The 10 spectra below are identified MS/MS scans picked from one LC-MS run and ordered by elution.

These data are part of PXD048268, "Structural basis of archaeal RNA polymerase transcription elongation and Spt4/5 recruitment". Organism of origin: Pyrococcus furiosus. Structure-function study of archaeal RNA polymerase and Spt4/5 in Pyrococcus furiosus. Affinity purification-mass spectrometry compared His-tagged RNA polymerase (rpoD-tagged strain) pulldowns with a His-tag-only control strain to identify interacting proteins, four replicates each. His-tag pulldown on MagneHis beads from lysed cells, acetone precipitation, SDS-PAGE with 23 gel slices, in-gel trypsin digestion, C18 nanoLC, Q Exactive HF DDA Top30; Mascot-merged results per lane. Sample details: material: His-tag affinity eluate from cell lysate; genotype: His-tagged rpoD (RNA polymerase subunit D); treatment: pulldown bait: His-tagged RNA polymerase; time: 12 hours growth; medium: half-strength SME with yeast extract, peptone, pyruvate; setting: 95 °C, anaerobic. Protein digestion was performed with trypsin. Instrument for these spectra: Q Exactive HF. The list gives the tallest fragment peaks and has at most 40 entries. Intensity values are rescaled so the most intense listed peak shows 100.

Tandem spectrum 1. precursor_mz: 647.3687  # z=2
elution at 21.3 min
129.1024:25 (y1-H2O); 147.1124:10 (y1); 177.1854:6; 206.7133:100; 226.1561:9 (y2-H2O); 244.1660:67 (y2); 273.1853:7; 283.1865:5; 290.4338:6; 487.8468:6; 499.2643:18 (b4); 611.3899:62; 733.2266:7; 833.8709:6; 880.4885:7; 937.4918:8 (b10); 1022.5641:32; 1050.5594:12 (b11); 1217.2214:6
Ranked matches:
#1 LRNDPVAGGGLPK, 90%
Precursor error: +2.1 ppm
Matched intensity: 38%
Bonds covered: 4 of 12
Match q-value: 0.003
Taxon: Pyrococcus furiosus

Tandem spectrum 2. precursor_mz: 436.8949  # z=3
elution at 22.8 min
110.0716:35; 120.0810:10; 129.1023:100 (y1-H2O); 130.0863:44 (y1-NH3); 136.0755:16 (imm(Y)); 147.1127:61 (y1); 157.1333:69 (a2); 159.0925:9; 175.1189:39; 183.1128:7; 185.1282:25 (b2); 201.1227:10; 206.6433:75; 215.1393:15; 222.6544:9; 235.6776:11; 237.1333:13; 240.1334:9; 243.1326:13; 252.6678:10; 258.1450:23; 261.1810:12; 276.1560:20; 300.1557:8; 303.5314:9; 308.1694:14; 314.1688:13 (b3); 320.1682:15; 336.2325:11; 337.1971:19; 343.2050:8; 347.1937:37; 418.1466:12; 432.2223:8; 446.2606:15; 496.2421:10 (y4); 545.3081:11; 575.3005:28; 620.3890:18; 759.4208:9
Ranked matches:
#1 ALEELEKEGYK, 90%
Precursor error: +1.5 ppm
Matched intensity: 38%
Bonds covered: 4 of 10
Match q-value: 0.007
Taxon: Pyrococcus furiosus
Likely co-fragmented peptide: KAHVIAIEVAEK/3 at m/z 436.59, with y2 276.1560, b3 337.1971, y3 347.1937, y4 446.2606, y5 575.3005, b6 620.3890, y7 759.4208

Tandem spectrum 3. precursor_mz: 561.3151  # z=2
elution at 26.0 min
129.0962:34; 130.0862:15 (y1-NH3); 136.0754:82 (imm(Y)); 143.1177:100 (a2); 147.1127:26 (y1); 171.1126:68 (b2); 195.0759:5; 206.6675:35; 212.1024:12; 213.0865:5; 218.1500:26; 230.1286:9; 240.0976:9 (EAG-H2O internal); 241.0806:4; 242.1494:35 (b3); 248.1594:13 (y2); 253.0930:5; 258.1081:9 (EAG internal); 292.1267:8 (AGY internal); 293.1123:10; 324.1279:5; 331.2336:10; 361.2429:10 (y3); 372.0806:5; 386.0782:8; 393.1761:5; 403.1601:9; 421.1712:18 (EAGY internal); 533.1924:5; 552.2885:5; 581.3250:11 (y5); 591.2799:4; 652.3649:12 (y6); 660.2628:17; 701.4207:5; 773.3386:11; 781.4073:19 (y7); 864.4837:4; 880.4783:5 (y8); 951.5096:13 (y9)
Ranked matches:
#1 AVAVEAGYITK, 99%
Precursor error: +2.5 ppm
Matched intensity: 66%
Bonds covered: 8 of 10
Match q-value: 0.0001
Taxon: Pyrococcus furiosus

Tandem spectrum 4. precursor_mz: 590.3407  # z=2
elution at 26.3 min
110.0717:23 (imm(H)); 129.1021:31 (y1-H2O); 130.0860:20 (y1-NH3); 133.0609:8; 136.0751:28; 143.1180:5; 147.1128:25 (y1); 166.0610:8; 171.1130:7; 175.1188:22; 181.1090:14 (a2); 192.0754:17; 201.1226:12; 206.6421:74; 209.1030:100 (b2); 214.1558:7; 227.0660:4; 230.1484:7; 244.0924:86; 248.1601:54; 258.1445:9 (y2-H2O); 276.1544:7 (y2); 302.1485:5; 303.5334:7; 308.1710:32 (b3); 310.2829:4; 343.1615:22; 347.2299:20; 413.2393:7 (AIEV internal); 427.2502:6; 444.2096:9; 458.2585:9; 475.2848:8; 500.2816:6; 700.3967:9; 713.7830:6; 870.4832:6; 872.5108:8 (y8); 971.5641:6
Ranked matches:
#1 AHVIAIEVAEK, 90%
Precursor error: +0.8 ppm
Matched intensity: 38%
Bonds covered: 4 of 10
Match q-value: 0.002
Taxon: Pyrococcus furiosus

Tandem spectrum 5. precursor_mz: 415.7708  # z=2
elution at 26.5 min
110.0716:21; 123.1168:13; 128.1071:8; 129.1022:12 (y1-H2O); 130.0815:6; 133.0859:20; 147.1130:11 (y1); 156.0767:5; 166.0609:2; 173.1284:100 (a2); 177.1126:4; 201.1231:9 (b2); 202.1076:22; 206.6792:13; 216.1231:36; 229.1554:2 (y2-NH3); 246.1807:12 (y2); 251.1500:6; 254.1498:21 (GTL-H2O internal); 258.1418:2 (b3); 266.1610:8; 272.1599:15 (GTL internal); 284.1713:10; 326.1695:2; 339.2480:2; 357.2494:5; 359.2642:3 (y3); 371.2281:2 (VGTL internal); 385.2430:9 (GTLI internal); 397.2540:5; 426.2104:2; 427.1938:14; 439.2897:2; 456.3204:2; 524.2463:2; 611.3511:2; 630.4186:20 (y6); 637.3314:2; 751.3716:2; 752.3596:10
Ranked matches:
#1 TVGTLIVK, 99%
Precursor error: -0.3 ppm
Matched intensity: 49%
Bonds covered: 5 of 7
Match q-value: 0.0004
Taxon: Pyrococcus furiosus

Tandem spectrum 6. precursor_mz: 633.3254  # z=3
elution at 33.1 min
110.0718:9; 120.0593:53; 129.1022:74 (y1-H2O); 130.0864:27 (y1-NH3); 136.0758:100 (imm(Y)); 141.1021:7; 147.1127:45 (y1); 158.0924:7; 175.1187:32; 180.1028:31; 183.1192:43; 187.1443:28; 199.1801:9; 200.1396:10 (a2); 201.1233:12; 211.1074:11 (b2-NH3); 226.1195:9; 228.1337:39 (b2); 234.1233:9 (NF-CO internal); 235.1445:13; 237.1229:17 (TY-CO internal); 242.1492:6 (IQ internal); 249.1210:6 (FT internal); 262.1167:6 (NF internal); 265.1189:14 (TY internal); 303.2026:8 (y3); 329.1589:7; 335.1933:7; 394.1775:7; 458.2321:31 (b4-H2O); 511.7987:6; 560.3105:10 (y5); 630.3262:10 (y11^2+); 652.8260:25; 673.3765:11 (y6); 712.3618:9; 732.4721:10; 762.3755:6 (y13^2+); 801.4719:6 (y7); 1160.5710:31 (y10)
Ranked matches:
#1 LNFTYVDEDKIQEGVK, 99%
Precursor error: +3.9 ppm
Matched intensity: 60%
Bonds covered: 9 of 15
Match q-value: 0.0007
Taxon: Pyrococcus furiosus

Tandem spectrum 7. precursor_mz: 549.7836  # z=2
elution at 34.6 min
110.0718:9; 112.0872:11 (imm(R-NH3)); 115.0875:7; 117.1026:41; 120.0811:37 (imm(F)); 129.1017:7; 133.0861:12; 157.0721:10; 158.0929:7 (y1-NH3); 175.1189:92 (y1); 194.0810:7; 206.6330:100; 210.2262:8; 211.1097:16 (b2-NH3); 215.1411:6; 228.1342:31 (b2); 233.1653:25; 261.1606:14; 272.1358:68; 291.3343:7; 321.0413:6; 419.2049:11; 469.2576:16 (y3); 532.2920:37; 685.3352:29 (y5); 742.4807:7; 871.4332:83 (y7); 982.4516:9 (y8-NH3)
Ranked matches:
#1 VQSVSEFFR, 98%
Precursor error: +1.9 ppm
Matched intensity: 46%
Bonds covered: 4 of 8
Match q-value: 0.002
Taxon: Pyrococcus furiosus

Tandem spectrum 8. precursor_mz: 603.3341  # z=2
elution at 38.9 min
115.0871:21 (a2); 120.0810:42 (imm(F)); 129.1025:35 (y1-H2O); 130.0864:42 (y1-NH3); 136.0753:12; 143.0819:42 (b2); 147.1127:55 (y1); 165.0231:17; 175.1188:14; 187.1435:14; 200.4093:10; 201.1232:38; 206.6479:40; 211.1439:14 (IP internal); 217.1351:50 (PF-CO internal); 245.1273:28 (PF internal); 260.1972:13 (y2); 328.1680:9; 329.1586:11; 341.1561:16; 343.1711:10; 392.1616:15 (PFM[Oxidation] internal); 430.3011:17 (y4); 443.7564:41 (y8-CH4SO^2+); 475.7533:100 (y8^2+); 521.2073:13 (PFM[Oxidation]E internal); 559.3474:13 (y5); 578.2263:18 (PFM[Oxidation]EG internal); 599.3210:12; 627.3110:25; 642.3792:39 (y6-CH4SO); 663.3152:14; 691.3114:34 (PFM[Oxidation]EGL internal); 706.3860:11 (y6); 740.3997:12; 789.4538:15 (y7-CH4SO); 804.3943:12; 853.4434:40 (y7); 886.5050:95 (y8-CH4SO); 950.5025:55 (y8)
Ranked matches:
#1 AAIPFM[Oxidation]EGLIK, 99%
Precursor error: +0.9 ppm
Matched intensity: 76%
Bonds covered: 8 of 10
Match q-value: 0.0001
Taxon: Pyrococcus furiosus

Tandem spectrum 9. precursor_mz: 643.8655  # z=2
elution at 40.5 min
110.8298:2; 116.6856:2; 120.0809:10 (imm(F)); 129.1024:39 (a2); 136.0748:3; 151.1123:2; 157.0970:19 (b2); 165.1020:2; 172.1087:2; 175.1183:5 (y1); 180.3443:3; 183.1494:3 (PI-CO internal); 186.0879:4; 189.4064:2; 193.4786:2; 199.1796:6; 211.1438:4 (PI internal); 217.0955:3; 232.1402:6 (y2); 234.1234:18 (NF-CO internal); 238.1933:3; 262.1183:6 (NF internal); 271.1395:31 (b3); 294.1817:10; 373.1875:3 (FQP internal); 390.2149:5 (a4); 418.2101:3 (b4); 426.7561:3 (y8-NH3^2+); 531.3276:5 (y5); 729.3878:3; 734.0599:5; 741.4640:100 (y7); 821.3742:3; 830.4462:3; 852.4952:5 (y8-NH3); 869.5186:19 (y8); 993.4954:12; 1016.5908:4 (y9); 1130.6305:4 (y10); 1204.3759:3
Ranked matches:
#1 GVNFQPISLVGR, 99%
Precursor error: +1.7 ppm
Matched intensity: 79%
Bonds covered: 7 of 11
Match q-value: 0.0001
Taxon: Pyrococcus furiosus

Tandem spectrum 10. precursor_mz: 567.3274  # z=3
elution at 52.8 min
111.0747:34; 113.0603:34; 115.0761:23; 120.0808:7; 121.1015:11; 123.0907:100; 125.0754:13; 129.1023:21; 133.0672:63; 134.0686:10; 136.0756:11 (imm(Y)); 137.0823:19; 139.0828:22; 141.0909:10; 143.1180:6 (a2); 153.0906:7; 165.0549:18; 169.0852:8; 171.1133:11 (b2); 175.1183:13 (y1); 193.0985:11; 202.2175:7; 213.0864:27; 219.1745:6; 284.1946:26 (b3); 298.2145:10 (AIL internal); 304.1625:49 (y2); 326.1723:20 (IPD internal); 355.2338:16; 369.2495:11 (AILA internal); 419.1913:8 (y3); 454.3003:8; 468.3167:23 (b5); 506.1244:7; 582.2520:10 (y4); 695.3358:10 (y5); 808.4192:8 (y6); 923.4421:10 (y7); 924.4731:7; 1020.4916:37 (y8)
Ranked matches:
#1 VAILAVIPDLLYDER, 99%
Precursor error: +2.8 ppm
Matched intensity: 35%
Bonds covered: 11 of 14
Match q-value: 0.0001
Taxon: Pyrococcus furiosus